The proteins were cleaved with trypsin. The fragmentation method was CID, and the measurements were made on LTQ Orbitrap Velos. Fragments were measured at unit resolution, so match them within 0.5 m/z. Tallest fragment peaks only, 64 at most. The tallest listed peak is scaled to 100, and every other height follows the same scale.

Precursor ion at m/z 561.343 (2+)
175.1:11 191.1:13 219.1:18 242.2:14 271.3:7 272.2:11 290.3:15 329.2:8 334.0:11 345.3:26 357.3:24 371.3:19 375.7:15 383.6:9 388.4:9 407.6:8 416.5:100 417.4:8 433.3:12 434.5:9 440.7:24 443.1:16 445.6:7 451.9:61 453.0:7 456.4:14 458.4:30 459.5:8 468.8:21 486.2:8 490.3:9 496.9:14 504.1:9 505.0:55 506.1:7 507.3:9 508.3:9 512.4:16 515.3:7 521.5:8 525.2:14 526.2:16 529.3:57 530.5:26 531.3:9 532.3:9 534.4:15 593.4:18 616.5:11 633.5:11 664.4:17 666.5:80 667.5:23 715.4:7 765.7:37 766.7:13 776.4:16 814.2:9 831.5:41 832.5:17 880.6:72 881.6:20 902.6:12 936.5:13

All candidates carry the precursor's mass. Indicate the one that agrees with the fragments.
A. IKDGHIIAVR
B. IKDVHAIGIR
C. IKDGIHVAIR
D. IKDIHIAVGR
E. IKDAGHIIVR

Option B, IKDVHAIGIR.

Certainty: near certain, 99%
Interpreted peaks: 666.5 (y6); 880.6 (y8); 529.3 (y5); 505.0 (y9++); 765.7 (y7); 458.4 (y4); 345.3 (y3); 357.3 (b3); 667.5 (y6 iso1); 881.6 (y8 iso1); 593.4 (b5); 664.4 (b6); 512.4 (y5-NH3); 242.2 (b2); 456.4 (b4); 766.7 (y7 iso1); 175.1 (y1); 383.6 (y7++); 329.2 (a3); 459.5 (y4 iso1); 271.3 (y2-NH3)